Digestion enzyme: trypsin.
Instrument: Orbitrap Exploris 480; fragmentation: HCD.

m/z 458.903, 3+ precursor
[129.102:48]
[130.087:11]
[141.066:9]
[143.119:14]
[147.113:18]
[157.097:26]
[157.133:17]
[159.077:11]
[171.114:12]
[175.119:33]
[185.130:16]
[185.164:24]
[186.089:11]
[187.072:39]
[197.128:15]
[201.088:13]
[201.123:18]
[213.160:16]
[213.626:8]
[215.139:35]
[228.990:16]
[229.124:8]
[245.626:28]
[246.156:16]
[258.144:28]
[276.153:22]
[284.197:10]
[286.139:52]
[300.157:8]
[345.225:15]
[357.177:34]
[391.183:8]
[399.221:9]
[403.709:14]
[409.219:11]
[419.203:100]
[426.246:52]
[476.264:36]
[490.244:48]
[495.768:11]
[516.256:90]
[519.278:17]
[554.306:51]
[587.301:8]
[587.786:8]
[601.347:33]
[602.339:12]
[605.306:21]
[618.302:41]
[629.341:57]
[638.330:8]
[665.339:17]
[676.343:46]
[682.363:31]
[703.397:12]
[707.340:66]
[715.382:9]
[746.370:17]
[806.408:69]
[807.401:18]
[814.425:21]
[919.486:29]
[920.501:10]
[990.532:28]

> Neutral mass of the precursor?
Neutral mass: 1373.687 Da; formula: (m/z − 1.00728) × 3.

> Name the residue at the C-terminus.
The residue is arginine (R).

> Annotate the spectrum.
* 175.119 = y1 +R
* 246.156 = y2 +A
* 490.244 = y4 +PM[+15.9949]
* 245.626 = y4(2+)
* 618.302 = y6 +GA
* 419.203 = b3 +RFD
* 516.256 = b4 +P
* 629.341 = b5 +L
* 814.425 = b7 +QG
* 426.246 = y4-64
* 213.626 = y4-64(2+)
* 554.306 = y6-64
* 682.363 = y7-64
* 601.347 = a5

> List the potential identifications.
RFDPLQGAPM[+15.9949]AR
Posterior probability: 0.99
Likely co-fragmented peptide: VGEVAIVGMKDEK [z=3] - y1 147.113, b2 157.097, y2 276.153, b3 286.139, y3 391.183, y4 519.278, y6 707.340, y7 806.408, y8 919.486, y9 990.532